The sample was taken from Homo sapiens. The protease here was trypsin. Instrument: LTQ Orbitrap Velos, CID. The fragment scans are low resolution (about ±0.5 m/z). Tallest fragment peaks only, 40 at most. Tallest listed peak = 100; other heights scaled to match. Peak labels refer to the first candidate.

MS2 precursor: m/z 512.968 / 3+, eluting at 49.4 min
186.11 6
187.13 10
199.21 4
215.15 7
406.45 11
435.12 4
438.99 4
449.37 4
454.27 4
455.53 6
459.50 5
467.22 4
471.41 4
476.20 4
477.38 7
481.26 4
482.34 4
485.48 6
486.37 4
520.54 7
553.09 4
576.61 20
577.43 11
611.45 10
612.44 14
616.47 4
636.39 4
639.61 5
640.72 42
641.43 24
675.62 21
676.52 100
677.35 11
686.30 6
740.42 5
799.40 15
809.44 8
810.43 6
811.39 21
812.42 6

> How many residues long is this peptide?
It contains 14 residues.

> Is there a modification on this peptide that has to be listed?
Yes, list a heavy SILAC label on R8 and a heavy SILAC label on R14.

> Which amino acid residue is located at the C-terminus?
Arginine, i.e. R.

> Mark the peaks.
186.11 = b2 | 481.26 = b6-NH3 | 520.54 = y8 2+ | 612.44 = y10 2+ | 640.72 = y11 2+ | 676.52 = y12 2+ | 740.42 = y13 2+

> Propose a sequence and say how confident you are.
GQAGALER[Label:13C(6)15N(4)]PVLIHR[Label:13C(6)15N(4)] [99%]

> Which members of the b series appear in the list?
b2.